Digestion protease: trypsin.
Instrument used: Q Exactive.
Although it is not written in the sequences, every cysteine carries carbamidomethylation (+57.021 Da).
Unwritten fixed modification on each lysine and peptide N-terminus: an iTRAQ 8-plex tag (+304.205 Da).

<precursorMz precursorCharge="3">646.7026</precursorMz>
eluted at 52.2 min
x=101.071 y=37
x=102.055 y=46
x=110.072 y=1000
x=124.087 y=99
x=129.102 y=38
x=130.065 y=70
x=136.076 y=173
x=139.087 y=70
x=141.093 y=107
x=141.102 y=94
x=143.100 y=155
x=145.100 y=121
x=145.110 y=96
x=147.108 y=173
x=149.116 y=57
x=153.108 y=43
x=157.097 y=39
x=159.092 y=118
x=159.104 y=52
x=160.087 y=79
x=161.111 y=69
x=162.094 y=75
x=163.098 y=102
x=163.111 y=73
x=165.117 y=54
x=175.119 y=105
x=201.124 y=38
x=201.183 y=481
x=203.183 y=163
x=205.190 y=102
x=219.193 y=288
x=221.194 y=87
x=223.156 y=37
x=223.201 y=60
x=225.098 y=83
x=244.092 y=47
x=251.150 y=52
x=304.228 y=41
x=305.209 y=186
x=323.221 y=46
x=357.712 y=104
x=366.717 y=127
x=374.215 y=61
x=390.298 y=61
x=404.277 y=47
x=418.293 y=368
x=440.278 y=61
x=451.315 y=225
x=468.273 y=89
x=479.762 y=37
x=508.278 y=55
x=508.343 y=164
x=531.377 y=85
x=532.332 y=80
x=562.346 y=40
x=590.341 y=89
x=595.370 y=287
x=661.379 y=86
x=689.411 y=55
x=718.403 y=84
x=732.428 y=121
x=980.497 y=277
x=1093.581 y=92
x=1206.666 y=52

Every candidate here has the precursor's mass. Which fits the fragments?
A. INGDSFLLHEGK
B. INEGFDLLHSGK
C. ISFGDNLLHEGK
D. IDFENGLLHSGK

The answer is B.

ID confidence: firm
Peaks accounted for:
immonium E	102.055
immonium H	110.072
internal-LH-CO	223.156
internal-HS	225.098
internal-NE	244.092
internal-LH	251.150
intact tag	305.209
y4-H2O²⁺	357.712
y4²⁺	366.717
a1	390.298
b1	418.293
y1	451.315
y2	508.343
b2	532.332
y3	595.370
b3	661.379
b4	718.403
y4	732.428
b6	980.497
b7	1093.581
b8	1206.666